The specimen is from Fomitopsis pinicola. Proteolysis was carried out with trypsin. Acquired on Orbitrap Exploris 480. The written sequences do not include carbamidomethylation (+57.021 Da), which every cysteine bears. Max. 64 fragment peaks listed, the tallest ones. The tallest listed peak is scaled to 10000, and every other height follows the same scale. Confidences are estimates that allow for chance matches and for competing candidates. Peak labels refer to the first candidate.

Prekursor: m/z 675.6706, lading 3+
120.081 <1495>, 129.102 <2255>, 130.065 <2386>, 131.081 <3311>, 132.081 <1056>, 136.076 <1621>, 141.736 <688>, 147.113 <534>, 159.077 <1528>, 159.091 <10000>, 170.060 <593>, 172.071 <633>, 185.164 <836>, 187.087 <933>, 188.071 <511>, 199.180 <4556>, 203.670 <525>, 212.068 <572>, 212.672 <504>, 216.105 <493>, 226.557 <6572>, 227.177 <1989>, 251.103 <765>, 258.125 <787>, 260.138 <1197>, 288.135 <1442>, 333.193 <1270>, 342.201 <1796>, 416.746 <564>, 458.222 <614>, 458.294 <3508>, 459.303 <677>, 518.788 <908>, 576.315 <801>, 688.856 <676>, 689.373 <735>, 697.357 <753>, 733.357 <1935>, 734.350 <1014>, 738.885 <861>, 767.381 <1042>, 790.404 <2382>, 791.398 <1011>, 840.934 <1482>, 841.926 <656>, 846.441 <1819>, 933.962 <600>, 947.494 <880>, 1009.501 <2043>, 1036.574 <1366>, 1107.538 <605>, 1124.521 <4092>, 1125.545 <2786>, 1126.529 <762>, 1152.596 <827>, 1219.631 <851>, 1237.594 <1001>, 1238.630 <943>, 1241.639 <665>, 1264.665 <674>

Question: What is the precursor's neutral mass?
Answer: Mass (neutral) 2023.990 Da, computed as (m/z − 1.00728) × 3.

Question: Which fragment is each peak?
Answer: 333.193 y_2+ +KW, 767.381 y_6+, 1036.574 y_8+ +LR, 518.788 y_8++, 1264.665 y_10+ +LD, 697.357 y_11++ +E, 790.404 y_12++ +W, 840.934 y_13++ +T, 933.962 y_14++ +W, 159.077 b_2+ +SA, 187.087 y_1-H2O+, 688.856 y_11-NH3++, 131.081 a_2+, 159.091 immonium W

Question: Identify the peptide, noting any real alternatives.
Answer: {"SAWTWELDLRPAHEKW": 0.99}
Another precursor seems to contribute: ILDYICDPLTK, 2+, precursor 675.85. Ions: 147.113 y_1+, 227.177 b_2+, 342.201 b_3+, 458.294 y_4+, 733.357 y_6+, 846.441 y_7+, 1009.501 y_8+